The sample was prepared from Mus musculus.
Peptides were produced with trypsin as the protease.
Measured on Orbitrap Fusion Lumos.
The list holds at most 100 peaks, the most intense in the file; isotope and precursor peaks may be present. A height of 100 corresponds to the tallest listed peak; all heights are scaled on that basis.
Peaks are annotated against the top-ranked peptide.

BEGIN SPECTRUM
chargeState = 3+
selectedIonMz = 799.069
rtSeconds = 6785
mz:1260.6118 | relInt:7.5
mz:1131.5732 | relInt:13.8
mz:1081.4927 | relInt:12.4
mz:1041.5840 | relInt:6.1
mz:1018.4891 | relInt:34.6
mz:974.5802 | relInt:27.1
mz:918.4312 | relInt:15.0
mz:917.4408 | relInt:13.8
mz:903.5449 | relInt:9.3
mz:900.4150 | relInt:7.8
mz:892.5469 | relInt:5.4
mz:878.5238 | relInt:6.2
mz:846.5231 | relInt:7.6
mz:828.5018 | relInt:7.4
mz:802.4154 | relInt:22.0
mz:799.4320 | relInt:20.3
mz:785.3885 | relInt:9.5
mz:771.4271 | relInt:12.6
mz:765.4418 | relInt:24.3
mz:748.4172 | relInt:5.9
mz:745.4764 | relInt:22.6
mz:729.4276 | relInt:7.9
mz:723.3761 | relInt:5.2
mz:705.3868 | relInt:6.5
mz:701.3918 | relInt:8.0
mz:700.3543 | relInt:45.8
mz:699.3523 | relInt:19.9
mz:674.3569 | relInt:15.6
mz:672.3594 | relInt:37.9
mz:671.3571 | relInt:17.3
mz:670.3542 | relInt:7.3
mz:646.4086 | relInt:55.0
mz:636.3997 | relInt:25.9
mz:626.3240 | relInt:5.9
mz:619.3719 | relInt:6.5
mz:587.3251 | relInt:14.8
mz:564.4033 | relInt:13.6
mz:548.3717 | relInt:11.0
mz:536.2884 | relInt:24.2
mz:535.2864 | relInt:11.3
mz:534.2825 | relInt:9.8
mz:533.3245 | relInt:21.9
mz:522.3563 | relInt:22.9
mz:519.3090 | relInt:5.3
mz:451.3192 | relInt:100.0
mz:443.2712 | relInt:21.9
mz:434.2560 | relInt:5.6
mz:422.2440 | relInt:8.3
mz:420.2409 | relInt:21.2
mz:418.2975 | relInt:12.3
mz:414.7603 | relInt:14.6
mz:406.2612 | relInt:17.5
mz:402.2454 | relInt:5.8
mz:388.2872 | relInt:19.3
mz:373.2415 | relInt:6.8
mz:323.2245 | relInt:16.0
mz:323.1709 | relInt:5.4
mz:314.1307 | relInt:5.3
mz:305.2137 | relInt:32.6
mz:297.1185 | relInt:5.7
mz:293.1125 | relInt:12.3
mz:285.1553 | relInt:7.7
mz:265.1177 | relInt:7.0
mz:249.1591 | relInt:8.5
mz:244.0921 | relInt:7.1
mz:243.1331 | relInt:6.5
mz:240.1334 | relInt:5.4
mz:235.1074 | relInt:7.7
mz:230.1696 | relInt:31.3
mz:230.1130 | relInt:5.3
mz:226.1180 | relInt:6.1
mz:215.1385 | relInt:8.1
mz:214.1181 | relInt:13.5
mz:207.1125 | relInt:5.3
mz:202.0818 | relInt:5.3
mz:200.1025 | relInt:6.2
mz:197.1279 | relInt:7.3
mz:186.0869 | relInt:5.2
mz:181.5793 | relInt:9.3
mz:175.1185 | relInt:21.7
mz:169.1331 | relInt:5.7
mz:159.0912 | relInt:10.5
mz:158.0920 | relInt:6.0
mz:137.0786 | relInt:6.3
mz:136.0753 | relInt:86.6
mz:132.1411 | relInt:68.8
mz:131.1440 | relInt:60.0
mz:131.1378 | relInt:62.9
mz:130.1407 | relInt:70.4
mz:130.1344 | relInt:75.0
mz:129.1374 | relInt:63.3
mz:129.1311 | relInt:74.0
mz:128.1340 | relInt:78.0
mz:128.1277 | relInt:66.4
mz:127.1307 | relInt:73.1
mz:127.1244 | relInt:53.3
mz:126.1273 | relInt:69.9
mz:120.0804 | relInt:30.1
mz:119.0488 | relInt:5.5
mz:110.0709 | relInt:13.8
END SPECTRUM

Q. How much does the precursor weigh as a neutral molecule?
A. M = (m/z − 1.00728) × 3 = 2394.185 Da.

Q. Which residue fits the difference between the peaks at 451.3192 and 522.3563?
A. Gap of 71.0371 observed, consistent with residue mass 71.0371 for alanine (A).

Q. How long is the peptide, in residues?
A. The peptide is 19 residues long.

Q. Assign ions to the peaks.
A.
451.3192	y1 +K[+304.2071]
522.3563	y2 +A
636.3997	y3 +N
765.4418	y4 +E
878.5238	y5 +I
1041.5840	y6 +Y
214.1181	b2 +VN
285.1553	b3 +A
626.3240	b7
918.4312	b9 +YE
1081.4927	b10 +Y
619.3719	y3-NH3
748.4172	y4-NH3
900.4150	b9-H2O
136.0753	Y immonium
305.2137	whole tag
126.1273	tag reporter
127.1244	tag reporter
127.1307	tag reporter
128.1277	tag reporter
128.1340	tag reporter
129.1311	tag reporter
129.1374	tag reporter
130.1344	tag reporter
130.1407	tag reporter
131.1378	tag reporter
131.1440	tag reporter
132.1411	tag reporter
137.0786	Y immonium 13C

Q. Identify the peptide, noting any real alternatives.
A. {"VNAQAAAYEYMAAYIENAK[+304.2071]": "confident, 99%"}

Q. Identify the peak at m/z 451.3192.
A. The signal at m/z 451.3192 is annotated y1: the last residue (K), charge 1+.

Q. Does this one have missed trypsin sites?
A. No.

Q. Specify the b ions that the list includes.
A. b2, b3, b7, b9 and b10.